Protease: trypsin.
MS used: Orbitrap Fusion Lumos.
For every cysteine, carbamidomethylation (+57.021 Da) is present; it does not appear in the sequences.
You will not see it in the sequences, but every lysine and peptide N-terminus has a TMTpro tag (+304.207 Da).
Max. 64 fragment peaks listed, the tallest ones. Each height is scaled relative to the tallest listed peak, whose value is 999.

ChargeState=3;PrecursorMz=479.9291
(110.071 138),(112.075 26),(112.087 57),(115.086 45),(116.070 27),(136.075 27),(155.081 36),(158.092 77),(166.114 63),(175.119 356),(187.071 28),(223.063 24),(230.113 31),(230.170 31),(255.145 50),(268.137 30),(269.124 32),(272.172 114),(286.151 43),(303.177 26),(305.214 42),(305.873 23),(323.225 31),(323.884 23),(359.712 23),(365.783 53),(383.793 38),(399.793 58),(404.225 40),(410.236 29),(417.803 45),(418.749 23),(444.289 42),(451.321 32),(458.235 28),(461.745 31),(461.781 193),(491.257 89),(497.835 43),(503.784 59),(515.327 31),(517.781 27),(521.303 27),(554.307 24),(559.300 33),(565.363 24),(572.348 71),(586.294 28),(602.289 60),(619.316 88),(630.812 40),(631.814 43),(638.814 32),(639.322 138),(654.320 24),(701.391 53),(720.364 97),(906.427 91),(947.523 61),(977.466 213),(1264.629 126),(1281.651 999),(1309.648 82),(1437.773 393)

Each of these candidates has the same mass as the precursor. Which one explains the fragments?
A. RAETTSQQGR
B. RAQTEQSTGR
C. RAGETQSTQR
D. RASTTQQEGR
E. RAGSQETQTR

C, i.e. RAGETQSTQR. Per candidate, the matched b and y ions number 3 for A, 3 for B, 12 for C, 3 for D and 5 for E.

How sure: 99%
Peak labels: 175.119: y1 | 303.177: y2 | 404.225: y3 | 491.257: y4 | 619.316: y5 | 720.364: y6 | 906.427: y8 | 977.466: y9 | 359.712: b4 2+ | 410.236: b5 2+ | 947.523: b6 | 517.781: b7 2+ | 158.092: y1-NH3 | 286.151: y2-NH3 | 602.289: y5-NH3 | 515.327: b2-NH3 | 572.348: b3-NH3 | 701.391: b4-NH3 | 559.300: b8-H2O 2+ | 1437.773: precursor | 112.087: immonium R-NH3 | 305.214: whole tag